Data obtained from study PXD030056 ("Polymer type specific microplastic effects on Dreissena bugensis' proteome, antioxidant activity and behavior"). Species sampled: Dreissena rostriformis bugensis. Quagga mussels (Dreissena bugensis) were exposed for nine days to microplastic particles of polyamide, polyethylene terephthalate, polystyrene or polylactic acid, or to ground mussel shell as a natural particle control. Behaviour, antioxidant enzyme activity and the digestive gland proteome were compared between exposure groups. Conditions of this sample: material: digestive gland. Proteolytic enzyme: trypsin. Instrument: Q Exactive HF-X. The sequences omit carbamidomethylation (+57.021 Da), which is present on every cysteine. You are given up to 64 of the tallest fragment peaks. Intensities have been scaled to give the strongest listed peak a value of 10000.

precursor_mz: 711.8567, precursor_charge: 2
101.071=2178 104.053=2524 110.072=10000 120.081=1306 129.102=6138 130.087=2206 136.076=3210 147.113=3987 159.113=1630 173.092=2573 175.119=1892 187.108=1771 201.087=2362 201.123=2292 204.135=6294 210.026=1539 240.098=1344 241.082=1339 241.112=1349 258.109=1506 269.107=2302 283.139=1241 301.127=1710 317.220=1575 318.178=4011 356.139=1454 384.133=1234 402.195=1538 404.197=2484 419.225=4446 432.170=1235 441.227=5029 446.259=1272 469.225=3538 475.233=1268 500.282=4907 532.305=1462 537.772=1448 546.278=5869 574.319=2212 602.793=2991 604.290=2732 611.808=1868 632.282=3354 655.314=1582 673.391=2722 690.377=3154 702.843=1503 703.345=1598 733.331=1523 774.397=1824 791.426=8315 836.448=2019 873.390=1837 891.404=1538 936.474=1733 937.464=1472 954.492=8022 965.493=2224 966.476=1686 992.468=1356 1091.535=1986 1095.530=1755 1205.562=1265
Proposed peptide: LSMHYTGTLTNGK
Confidence: 99%
PTMs: none; Theoretical neutral mass: 1421.6973 Da; Backbone bonds with an ion: 11 of 12; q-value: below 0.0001; Order taken from the database: G7-T8
Interpreted peaks:
147.11,y1
204.14,y2
318.18,y3
419.23,y4
532.31,y5
690.38,y7
791.43,y8
954.49,y9
1091.54,y10
546.28,y10^2+
655.31,y12^2+
201.12,b2
469.23,b4
632.28,b5
733.33,b6
891.40,b8
129.10,y1-H2O
130.09,y1-NH3
187.11,y2-NH3
402.20,y4-NH3
774.40,y8-NH3
936.47,y9-H2O
937.46,y9-NH3
537.77,y10-NH3^2+
1205.56,y11-NH3
602.79,y11-H2O^2+
873.39,b8-H2O
441.23,a4
604.29,a5
702.84,parent-H2O^2+
703.35,parent-NH3^2+
241.11,internal-MH-CO
269.11,internal-MH
301.13,internal-HY
356.14,internal-SMH
432.17,internal-MHY
104.05,Imm-M
110.07,Imm-H
136.08,Imm-Y
Probably mixed in: AEQEEYVQEGIK [z=2] - b2 201.09, y3 317.22, y4 446.26, y5 574.32, y6 673.39, y7 836.45, y8 965.49